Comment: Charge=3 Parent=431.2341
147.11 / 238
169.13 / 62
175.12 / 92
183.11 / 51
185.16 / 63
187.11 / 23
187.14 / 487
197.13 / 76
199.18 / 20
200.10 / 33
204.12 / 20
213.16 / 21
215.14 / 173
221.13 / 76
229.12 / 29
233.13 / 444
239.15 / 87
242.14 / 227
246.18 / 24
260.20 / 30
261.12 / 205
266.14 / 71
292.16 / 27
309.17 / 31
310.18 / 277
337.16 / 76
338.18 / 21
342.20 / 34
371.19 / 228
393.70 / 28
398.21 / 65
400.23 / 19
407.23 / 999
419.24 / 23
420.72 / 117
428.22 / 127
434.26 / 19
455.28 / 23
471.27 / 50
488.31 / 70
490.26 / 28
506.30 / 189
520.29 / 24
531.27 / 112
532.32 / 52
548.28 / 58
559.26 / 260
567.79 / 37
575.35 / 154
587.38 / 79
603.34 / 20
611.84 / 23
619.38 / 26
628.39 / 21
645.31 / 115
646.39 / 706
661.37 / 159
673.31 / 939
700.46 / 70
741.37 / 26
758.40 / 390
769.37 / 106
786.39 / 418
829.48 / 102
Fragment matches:
- 147.11: y1
- 310.18: y2
- 407.23: y3
- 204.12: y3(2+)
- 506.30: y4
- 619.38: y5
- 398.21: y10(3+)
- 428.22: b4
- 559.26: b5
- 673.31: b6
- 337.16: b6(2+)
- 786.39: b7
- 393.70: b7(2+)
- 292.16: y2-H2O
- 239.15: b2-NH3
- 769.37: b7-NH3
- 531.27: a5
- 645.31: a6
- 758.40: a7
- 169.13: internal VP-CO
- 185.16: internal LV-CO
- 197.13: internal VP
- 213.16: internal LV
- 233.13: internal PY-CO
- 261.12: internal PY
Proposed peptide: VRDGMNLVPYK (almost certain, 99%)
Molecular formula: C57H94N16O16S | Monoisotopic mass: 1290.6754 Da | Error: +3.9 ppm | Share of listed intensity explained: 60% | Cleavages seen: 8 of 10 | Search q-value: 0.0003 | Precursor neutral mass: 1290.680 Da | Specificity: one end was not made by the enzyme

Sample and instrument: The sample derives from Arabidopsis thaliana. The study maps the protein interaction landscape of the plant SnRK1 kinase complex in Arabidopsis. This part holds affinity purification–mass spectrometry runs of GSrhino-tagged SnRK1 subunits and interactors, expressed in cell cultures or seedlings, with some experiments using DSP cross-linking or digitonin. Proteins were proteolysed with trypsin.